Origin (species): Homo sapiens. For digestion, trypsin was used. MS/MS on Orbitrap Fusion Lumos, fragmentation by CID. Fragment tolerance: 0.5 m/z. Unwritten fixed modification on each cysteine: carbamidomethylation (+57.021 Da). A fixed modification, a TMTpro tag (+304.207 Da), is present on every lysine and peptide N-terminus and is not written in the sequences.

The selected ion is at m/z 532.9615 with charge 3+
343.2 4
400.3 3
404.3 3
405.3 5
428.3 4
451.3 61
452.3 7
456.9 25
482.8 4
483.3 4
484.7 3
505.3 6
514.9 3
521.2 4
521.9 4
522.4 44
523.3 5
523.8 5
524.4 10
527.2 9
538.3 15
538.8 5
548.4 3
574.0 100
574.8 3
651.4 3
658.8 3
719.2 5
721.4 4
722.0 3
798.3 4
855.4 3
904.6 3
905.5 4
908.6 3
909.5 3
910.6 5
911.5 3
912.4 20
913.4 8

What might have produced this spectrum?
SMQFGGYAK
Estimated probability: 99%

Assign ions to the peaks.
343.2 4 n/a
400.3 3 n/a
404.3 3 n/a
405.3 5 n/a
428.3 4 n/a
451.3 61 y(1)
452.3 7 y(1) 13C
456.9 25 b(6)++
482.8 4 n/a
483.3 4 n/a
484.7 3 n/a
505.3 6 n/a
514.9 3 n/a
521.2 4 n/a
521.9 4 n/a
522.4 44 y(2)
523.3 5 n/a
523.8 5 n/a
524.4 10 n/a
527.2 9 parent-H2O+++
538.3 15 b(7)++ or y(7)++
538.8 5 n/a
548.4 3 n/a
574.0 100 b(8)++
574.8 3 n/a
651.4 3 b(3)
658.8 3 n/a
719.2 5 n/a
721.4 4 n/a
722.0 3 n/a
798.3 4 b(4)
855.4 3 b(5)
904.6 3 n/a
905.5 4 n/a
908.6 3 n/a
909.5 3 n/a
910.6 5 n/a
911.5 3 n/a
912.4 20 b(6)
913.4 8 b(6) 13C

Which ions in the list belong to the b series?
b3, b4, b5, b6 and b8.

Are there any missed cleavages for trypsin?
None present.

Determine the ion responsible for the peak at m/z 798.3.
The signal at m/z 798.3 is annotated b(4): the first 4 residues (SMQF), charge 1+.

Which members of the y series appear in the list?
y1 and y2.